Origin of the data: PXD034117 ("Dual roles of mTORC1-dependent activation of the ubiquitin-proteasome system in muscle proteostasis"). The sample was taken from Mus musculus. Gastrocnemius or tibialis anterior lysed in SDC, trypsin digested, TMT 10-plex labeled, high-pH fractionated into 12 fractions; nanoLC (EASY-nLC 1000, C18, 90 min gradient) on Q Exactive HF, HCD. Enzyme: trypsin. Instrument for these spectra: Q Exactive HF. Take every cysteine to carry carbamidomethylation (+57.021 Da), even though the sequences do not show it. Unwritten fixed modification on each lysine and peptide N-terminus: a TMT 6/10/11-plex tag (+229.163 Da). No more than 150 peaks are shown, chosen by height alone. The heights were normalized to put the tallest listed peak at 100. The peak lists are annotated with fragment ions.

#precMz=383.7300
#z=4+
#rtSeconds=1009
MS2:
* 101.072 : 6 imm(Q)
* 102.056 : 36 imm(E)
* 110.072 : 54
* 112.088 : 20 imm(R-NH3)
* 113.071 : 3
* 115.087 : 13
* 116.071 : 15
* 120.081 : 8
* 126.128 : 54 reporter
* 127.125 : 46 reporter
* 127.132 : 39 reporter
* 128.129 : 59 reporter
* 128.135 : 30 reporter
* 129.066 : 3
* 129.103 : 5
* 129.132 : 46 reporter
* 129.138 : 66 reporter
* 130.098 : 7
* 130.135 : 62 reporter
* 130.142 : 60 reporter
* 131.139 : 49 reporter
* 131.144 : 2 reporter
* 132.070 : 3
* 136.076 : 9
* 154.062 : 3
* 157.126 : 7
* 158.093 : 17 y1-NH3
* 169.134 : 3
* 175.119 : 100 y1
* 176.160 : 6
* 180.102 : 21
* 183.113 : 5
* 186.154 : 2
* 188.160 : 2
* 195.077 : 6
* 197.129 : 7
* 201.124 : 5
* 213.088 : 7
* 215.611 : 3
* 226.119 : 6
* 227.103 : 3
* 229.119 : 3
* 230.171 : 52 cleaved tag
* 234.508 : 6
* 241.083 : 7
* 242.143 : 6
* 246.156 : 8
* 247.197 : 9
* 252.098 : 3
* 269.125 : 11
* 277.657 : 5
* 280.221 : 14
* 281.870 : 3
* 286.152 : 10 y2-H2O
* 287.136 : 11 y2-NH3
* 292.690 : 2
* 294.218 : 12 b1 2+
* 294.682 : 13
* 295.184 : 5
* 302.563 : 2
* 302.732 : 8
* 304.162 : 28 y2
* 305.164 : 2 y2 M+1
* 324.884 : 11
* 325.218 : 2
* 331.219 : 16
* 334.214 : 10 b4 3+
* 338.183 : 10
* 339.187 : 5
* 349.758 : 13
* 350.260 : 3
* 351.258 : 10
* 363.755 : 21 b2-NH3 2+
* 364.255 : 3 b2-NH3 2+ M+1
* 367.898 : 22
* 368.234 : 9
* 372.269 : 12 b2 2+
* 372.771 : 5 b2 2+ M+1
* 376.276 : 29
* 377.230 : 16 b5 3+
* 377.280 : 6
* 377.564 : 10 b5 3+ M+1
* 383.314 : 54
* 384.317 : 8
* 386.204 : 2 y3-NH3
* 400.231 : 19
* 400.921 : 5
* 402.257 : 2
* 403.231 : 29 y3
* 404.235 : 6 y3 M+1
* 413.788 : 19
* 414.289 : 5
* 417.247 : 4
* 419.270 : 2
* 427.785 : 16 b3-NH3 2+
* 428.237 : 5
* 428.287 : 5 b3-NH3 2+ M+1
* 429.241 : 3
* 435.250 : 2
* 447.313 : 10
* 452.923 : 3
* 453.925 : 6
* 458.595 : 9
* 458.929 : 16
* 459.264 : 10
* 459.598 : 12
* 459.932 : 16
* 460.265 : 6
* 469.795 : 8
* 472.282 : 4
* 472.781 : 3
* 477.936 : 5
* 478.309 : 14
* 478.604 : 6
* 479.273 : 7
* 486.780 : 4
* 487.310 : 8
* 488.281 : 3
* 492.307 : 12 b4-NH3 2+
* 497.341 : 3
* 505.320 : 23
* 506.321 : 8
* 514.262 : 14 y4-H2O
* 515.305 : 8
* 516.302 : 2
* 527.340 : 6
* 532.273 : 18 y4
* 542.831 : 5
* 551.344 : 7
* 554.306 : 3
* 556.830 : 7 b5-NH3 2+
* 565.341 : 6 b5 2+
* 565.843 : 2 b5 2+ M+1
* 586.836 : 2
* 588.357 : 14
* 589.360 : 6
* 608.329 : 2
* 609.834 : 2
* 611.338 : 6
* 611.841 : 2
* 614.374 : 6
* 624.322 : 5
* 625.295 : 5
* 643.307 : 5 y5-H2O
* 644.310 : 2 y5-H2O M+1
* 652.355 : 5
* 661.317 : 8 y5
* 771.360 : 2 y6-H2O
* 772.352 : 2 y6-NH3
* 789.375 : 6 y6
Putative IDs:
  KRQEEVER 99%
Modifications: only the fixed ones
Intensity explained: 55%
Bonds covered: 7 of 7
Residues the ladder does not order: none